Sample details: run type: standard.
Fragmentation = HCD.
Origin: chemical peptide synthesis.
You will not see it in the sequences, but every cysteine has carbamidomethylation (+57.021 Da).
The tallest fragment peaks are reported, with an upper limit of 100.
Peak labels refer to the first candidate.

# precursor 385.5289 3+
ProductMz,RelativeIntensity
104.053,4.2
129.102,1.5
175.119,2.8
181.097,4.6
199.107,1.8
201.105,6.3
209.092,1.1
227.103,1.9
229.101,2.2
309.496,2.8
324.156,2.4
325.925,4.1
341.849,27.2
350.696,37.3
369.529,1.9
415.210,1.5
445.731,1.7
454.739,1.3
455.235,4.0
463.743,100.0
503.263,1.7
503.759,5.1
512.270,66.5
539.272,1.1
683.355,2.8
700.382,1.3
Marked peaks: [(175.12, "y1"), (700.38, "y6"), (350.70, "y6^2"), (463.74, "y8^2"), (309.50, "y8^3"), (512.27, "y9^2"), (341.85, "y9^3"), (229.10, "b2"), (683.36, "y6-NH3"), (454.74, "y8-H2O^2"), (455.24, "y8-NH3^2"), (503.26, "y9-H2O^2"), (503.76, "y9-NH3^2"), (201.11, "a2"), (199.11, "int(PE-CO)"), (209.09, "int(PE-H2O)"), (227.10, "int(PE)"), (324.16, "int(PPE)"), (104.05, "imm. M")]
Peptide: MPPEPRQGSR
Confidence in the match: 0.99
Modified residues: none; Calculated mass: 1153.5662 Da; Backbone bonds with an ion: 4 of 9; Order not shown by the fragments: P3-E4, P5-S9